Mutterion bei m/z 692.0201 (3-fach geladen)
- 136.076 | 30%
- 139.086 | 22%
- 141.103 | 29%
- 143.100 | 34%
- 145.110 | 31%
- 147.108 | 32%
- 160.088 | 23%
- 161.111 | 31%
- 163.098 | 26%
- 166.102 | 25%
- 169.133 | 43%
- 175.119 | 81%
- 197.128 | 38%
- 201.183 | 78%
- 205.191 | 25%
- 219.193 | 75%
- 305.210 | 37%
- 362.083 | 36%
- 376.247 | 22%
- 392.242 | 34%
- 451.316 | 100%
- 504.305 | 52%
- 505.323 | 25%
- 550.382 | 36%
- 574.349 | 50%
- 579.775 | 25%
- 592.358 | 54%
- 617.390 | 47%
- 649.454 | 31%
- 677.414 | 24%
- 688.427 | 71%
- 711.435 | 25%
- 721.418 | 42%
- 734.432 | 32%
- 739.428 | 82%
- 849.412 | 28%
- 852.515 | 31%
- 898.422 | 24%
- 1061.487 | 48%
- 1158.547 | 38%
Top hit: (+304.21)-SISFIPPDGEYELM(+15.99)R (prob. 0.90)
Mods: an iTRAQ 8-plex tag on the N-terminus and oxidation on M14 | Elemental formula: C86[13C]7H144N21[15N]O29S | Error: -0.5 ppm | Backbone bonds with an ion: 6 of 14 | Measured neutral mass: 2073.038 Da | Order not fixed by the main ion series: P6-M14
Interpreted peaks: 739.428: b4, 175.119: y1, 592.358: b3, 574.349: b3-H2O, 1061.487: y9-CH4SO, 721.418: b4-H2O, 305.210: whole tag, 392.242: b1, 852.515: b5, 136.076: imm. Y, 849.412: y7-CH4SO, 711.435: a4, 505.323: b2

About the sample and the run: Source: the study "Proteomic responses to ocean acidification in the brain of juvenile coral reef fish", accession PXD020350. Sample from Acanthochromis polyacanthus. The sample: material: whole brain; time: juvenile, 5 weeks old; extract: protein, tryptic peptides, SCX fractionated; mixed channels: control and elevated CO2 (short-term, long-term, inter-generational) for sensitive and tolerant parental phenotypes. The proteins had been digested by trypsin. Instrument = Q Exactive HF.